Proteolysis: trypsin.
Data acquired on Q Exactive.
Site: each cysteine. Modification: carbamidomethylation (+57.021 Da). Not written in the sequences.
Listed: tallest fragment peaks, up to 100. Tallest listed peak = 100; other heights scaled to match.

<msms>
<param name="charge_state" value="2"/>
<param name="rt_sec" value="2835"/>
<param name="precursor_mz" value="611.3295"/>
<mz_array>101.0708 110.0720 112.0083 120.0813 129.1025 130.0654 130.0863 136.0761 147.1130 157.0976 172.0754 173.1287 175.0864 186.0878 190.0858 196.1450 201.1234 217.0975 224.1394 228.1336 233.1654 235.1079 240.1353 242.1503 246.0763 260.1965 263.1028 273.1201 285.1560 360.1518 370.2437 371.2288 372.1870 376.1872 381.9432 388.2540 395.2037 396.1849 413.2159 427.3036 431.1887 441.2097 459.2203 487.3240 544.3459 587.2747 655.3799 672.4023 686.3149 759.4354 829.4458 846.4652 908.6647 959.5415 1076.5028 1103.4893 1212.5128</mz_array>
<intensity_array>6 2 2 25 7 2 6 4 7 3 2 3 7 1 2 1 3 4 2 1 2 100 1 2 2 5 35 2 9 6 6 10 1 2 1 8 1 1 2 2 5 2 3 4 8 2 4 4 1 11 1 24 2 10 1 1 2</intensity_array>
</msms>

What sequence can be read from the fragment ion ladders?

Given a precursor m/z of 611.3295 and a charge of 2+, the neutral mass equals 1220.644 Da.

Reading from the C-terminal end, the y series starts at water plus a proton (19.018):
y1 147.1130: +128.0952 = K
y2 260.1965: +113.0835 = L/I
y3 388.2540: +128.0575 = Q
y4 487.3240: +99.0700 = V
y5 544.3459: +57.0219 = G
y6 672.4023: +128.0564 = Q
y7 759.4354: +87.0331 = S
y8 846.4652: +87.0298 = S
y9 959.5415: +113.0763 = L/I
MH+ exceeds the last y ion by 262.11, corresponding to a gap that fits D + F (order open)

Beginning at a proton (1.007), read the b ions from the N-terminus:
b2 263.1028: +262.0955 = a gap that fits D + F, or M + M (order open)
b3 376.1872: +113.0844 = L/I

So far the sequence reads <262.0955>LSSQGVQLK, with masses in place of the unread parts. Any L could be I.

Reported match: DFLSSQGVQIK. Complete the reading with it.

DF weighs 262.095, for the gap of 262.0955.
Peptide mass: 1220.640 Da (calculated).

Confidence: almost certain, 99%
Peak labels:
- Imm-Q, 101.0708
- Imm-F, 120.0813
- y1-H2O, 129.1025
- y1-NH3, 130.0863
- y1, 147.1130
- GV internal, 157.0976
- LS-CO internal, 173.1287
- QG internal, 186.0878
- LS internal, 201.1234
- VQ internal, 228.1336
- a2, 235.1079
- QI internal, 242.1503
- y2, 260.1965
- b2, 263.1028
- SQG internal, 273.1201
- QGV internal, 285.1560
- SSQG internal, 360.1518
- y3-H2O, 370.2437
- y3-NH3, 371.2288
- SQGV internal, 372.1870
- b3, 376.1872
- y3, 388.2540
- QGVQ internal, 413.2159
- y4, 487.3240
- y5, 544.3459
- y6-NH3, 655.3799
- y6, 672.4023
- y7, 759.4354
- y8-NH3, 829.4458
- y8, 846.4652
- y9, 959.5415